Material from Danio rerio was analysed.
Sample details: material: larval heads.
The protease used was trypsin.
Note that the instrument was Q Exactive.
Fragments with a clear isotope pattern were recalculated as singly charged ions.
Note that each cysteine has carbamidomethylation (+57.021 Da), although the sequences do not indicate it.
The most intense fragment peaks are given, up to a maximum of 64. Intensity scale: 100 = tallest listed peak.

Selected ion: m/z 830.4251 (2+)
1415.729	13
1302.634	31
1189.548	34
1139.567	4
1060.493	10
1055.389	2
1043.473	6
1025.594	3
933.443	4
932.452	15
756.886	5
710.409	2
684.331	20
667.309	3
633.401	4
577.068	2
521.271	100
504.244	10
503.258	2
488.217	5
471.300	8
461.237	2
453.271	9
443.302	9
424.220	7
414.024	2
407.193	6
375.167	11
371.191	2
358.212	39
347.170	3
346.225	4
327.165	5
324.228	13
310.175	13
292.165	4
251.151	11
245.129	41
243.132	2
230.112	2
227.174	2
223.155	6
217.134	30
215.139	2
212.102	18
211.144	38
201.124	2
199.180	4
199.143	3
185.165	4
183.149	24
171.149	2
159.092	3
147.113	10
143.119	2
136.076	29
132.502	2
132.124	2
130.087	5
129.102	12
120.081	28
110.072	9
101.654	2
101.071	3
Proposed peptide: FPLIEQTFYPNYK [99%]
Explained intensity: 88%; Cleavages seen: 11 of 12; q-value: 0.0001; Protein's organism: Danio rerio; Observed mass: 1658.836 Da
Fragment ions: 147.113 y1, 310.175 y2, 424.220 y3, 521.271 y4, 684.331 y5, 932.452 y7, 1060.493 y8, 1189.548 y9, 1302.634 y10, 1415.729 y11, 756.886 y12++, 245.129 b2, 358.212 b3, 471.300 b4, 1139.567 b9, 129.102 y1-H2O, 130.087 y1-NH3, 292.165 y2-H2O, 407.193 y3-NH3, 503.258 y4-H2O, 504.244 y4-NH3, 667.309 y5-NH3, 1043.473 y8-NH3, 217.134 a2, 443.302 a4, 183.149 int PL-CO, 199.180 int LI-CO, 211.144 int PL, 212.102 int PN, 215.139 int IE-CO, 227.174 int LI, 230.112 int QT, 243.132 int IE, 324.228 int PLI, 371.191 int IEQ, 375.167 int YPN, 453.271 int PLIE, 101.071 imm. Q, 120.081 imm. F, 136.076 imm. Y